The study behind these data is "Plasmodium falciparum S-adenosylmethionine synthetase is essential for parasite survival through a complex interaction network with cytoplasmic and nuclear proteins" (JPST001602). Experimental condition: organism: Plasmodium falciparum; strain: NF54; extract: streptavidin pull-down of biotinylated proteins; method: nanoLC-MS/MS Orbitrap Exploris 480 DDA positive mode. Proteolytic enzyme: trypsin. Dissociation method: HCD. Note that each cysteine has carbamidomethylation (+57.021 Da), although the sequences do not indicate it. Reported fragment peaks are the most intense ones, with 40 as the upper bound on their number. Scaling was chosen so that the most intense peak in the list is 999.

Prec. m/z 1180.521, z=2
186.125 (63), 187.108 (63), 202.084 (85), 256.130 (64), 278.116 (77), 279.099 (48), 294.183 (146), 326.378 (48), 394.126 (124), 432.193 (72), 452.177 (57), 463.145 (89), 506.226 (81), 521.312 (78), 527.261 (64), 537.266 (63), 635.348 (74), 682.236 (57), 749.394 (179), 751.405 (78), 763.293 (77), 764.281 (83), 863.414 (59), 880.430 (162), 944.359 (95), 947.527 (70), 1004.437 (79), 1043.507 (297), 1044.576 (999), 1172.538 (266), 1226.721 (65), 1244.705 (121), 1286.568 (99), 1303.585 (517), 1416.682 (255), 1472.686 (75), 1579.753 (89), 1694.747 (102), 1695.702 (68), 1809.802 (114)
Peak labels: 294.18 = y2, 521.31 = y4, 635.35 = y5, 749.39 = y6, 880.43 = y7, 1043.51 = y8, 1172.54 = y9, 1303.59 = y10, 1416.68 = y11, 1579.75 = y12, 1694.75 = y13, 1809.80 = y14, 187.11 = b2, 944.36 = b8, 863.41 = y7-NH3, 1286.57 = y10-NH3, 256.13 = b3-H2O, 763.29 = b7-H2O, 764.28 = b7-NH3, 202.08 = int. SN, 278.12 = int. NY, 279.10 = int. YD, 394.13 = int. YDD, 452.18 = int. SSNY
First choice: VSSNYDDYIMEYMNNNLFK
Match confidence: very high, 99%
Modifications: none | Elemental formula: C104H150N24O35S2 | Share of listed intensity explained: 61% | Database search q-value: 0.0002
Looks chimeric with: NVMSLSENELSLPPLTVQDFK (2+, m/z 1181.11): 432.19 = b4, 537.27 = y4, 947.53 = y8, 1004.44 = b9, 1044.58 = y9